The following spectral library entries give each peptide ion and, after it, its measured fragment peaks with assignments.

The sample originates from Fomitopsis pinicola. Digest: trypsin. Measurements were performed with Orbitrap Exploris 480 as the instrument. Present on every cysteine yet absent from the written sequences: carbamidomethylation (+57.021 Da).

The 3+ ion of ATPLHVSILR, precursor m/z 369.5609
120.081 <1000>
127.087 <203>
145.097 <703> [a2]
149.046 <123>
158.092 <110> [y1-NH3]
167.055 <223>
173.092 <384> [b2]
175.119 <386> [y1]
183.149 <344>
209.139 <291>
226.557 <992>
237.135 <143>
251.151 <172>
271.178 <113> [y2-NH3]
285.009 <110>
288.204 <194> [y2]
299.061 <181>
312.199 <103> [y8 3+]
312.537 <109> [y8 3+ M+1]
316.680 <106>
327.078 <447>
328.198 <151>
348.204 <275> [int(PLH)]
348.511 <93>
348.851 <103>
362.729 <650> [y6 2+]
363.726 <91>
371.201 <95>
388.229 <421>
419.270 <170> [y7 2+]
447.275 <148> [int(PLHV)]
457.246 <99>
467.794 <140> [y8 2+]
475.268 <361>
488.320 <642> [y4]
532.934 <102>
535.295 <439>
536.306 <180>
587.387 <655> [y5]
619.671 <98>
632.349 <215>
724.445 <521> [y6]
837.524 <185> [y7]
1028.923 <87>
1082.541 <87>
Certainty: very strong

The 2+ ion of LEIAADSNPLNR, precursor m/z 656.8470
129.102 <50>
130.086 <47>
136.077 <135>
143.118 <61>
147.114 <85>
157.133 <104> [int(IA-CO)]
174.465 <53>
175.119 <84> [y1]
185.092 <117>
185.128 <121> [int(IA)]
187.144 <188>
215.139 <558> [a2]
226.531 <142>
226.563 <431>
243.134 <1000> [b2]
256.166 <111> [int(IAA)]
284.162 <77>
314.173 <60> [int(EIA)]
324.339 <48>
356.218 <128> [b3]
385.212 <54>
408.185 <62>
427.254 <58> [b4]
499.300 <189> [y4]
687.404 <94>
691.369 <96>
700.375 <375> [y6]
724.372 <54>
733.398 <65>
762.401 <143>
763.391 <105>
765.415 <55>
815.400 <361> [y7]
875.482 <101>
886.436 <566> [y8]
901.531 <68>
940.453 <68> [y9-NH3]
957.472 <638> [y9]
1012.563 <85>
1069.792 <64>
1070.560 <390> [y10]
Certainty: very strong